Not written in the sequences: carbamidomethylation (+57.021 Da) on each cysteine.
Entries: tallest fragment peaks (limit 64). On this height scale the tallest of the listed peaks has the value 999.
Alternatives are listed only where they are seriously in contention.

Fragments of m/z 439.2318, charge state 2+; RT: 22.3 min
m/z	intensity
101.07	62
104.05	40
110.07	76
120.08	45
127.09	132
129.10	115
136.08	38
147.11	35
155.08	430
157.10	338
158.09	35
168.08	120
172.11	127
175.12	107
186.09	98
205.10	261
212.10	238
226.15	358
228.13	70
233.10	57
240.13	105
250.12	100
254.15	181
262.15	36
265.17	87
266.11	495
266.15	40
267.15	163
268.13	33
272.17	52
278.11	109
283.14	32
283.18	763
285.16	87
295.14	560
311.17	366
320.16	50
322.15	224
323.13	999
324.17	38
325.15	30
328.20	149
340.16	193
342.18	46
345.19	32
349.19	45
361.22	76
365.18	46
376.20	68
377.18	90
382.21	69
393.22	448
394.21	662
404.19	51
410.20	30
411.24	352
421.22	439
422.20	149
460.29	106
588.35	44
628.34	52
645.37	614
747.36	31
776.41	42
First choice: TMGQVVSR (90%)
Molecular formula: C35H64N12O12S
Explained intensity: 14%
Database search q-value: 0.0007
Observed mass: 876.449 Da
Termini: one end was not made by the enzyme
Order not fixed by the main ion series: none
Ion assignments:
645.37 y6
205.10 a2
175.12 y1
460.29 y4
361.22 y3
101.07 immonium Q
233.10 b2
628.34 y6-NH3
588.35 y5
776.41 y7
104.05 immonium M
262.15 y2
158.09 y1-NH3

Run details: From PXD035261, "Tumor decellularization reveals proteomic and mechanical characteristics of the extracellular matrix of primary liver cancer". The material is from Homo sapiens. The digestion used trypsin. Spectra were recorded on Orbitrap Fusion Lumos using HCD fragmentation.